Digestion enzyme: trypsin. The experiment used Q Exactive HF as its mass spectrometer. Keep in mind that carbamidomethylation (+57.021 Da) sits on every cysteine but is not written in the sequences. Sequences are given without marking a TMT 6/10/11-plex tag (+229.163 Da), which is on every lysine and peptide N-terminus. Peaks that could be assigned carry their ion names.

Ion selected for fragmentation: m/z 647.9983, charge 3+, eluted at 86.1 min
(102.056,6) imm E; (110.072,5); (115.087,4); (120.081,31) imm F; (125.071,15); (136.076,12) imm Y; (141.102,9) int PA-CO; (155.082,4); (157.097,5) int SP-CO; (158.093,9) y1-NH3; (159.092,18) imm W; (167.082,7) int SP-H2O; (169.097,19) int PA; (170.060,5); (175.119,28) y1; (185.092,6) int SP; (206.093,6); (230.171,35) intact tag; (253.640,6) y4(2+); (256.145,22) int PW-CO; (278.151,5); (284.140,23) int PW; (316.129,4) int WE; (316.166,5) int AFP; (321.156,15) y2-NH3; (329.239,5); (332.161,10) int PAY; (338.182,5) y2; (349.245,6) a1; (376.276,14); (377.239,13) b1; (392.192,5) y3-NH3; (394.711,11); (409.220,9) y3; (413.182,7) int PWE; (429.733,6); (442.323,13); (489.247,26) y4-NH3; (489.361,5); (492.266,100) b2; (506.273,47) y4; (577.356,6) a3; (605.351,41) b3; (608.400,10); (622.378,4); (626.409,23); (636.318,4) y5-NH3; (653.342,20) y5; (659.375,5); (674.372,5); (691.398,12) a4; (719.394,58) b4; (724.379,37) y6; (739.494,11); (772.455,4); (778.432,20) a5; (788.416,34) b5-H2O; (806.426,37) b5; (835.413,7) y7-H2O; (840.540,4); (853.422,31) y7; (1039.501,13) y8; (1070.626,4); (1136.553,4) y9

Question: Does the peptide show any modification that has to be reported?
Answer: No reportable modification.

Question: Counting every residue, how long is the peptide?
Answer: Residues: 14.

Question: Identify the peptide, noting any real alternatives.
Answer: FDLNSPWEAFPAYR
Reliability: 0.99

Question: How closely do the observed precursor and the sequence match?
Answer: The m/z calculates to 647.9947, so the error is +5.5 ppm.

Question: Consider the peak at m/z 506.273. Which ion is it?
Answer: The signal at m/z 506.273 corresponds to y4, namely the last 4 residues (PAYR), charge 1+.

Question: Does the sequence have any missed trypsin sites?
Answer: No site was missed.